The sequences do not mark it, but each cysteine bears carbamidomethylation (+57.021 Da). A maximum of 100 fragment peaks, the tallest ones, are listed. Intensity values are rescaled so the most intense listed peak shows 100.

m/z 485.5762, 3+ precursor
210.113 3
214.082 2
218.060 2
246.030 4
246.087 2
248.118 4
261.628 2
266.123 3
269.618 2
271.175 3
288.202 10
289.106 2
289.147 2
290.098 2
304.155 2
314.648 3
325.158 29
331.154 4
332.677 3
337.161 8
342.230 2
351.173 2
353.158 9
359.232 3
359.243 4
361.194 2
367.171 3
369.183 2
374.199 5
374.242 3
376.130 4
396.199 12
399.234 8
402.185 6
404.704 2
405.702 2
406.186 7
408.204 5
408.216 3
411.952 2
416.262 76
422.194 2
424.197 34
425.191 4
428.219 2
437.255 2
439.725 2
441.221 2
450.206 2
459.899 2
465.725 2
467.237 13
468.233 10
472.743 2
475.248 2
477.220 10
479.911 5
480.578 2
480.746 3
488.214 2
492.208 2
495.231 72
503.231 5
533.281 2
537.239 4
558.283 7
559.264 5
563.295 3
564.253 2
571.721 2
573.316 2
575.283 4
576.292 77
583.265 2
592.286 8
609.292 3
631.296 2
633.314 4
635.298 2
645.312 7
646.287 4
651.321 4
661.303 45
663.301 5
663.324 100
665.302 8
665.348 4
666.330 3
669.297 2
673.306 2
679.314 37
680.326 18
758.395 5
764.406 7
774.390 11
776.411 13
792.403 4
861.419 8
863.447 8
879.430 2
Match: SAGHAAPSLSCGALR - 99%
Chemical formula: C59H99N21O20S; Theoretical neutral mass: 1453.7096 Da; Share of listed intensity explained: 73%; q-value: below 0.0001; Measured neutral mass: 1453.707 Da; Residues the ladder does not order: S1-H4, L14-R15
Peak annotations:
663.32	y6
576.29	y5
416.26	y4
495.23	b6
661.30	b8-H2O
679.31	b8
424.20	b5
776.41	y7
467.24	a6
396.20	a5
774.39	b9-H2O
477.22	b6-H2O
288.20	y2
353.16	b4
399.23	y4-NH3
592.29	b7
337.16	int(AGHA)
863.45	y8
861.42	b10-H2O
406.19	b5-H2O
645.31	y6-H2O
764.41	a9
758.40	y7-H2O
559.26	y5-NH3
359.24	y3
792.40	b9
646.29	y6-NH3
248.12	b6++
331.15	b8-H2O++
376.13	int(SCGA)
651.32	a8
266.12	int(AGH)
480.75	y9++
271.18	y2-NH3
879.43	b10
218.06	int(CG)

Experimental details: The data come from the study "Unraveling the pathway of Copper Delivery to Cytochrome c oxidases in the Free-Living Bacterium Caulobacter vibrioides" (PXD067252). The material is from Caulobacter vibrioides NA1000. Experimental condition: strain: NA1000; material: whole cells. Cleaved with trypsin. The mass spectrometer used for acquisition was timsTOF Pro.